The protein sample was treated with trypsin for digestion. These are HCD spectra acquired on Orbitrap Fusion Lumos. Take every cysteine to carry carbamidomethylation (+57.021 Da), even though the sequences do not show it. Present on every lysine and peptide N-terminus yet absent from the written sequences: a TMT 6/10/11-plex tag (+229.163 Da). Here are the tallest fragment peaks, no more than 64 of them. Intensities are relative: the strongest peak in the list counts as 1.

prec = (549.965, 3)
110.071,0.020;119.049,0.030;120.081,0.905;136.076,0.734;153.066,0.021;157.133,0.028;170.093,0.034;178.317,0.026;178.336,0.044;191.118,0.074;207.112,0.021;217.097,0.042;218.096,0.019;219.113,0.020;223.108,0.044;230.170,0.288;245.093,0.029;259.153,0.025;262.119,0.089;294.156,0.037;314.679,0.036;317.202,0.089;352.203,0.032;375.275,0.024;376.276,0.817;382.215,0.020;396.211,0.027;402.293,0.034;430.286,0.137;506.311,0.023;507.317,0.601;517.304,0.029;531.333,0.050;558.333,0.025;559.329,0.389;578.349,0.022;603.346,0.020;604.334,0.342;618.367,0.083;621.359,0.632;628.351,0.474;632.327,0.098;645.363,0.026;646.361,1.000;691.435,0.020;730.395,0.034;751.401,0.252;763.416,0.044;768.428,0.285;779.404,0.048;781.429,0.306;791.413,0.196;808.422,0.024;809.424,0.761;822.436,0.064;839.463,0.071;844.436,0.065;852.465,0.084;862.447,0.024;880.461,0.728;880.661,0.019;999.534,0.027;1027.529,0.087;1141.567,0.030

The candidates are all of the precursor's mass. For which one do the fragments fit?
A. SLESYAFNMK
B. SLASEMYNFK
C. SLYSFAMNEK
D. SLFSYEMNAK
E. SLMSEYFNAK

Candidate A, SLESYAFNMK. Count the b and y ions that match: 13 for A, 3 for B, 3 for C, 3 for D and 3 for E.

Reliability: secure
Peak identities: 376.276 is y1, 507.317 is y2, 621.359 is y3, 768.428 is y4, 839.463 is y5, 317.202 is b1, 430.286 is b2, 559.329 is b3, 646.361 is b4, 809.424 is b5, 880.461 is b6, 1027.529 is b7, 1141.567 is b8, 603.346 is y3-H2O, 604.334 is y3-NH3, 751.401 is y4-NH3, 822.436 is y5-NH3, 628.351 is b4-H2O, 791.413 is b5-H2O, 862.447 is b6-H2O, 402.293 is a2, 531.333 is a3, 618.367 is a4, 781.429 is a5, 852.465 is a6, 999.534 is a7, 191.118 is int AF-CO, 219.113 is int AF, 262.119 is int FN, 120.081 is Imm-F, 136.076 is Imm-Y, 230.170 is intact tag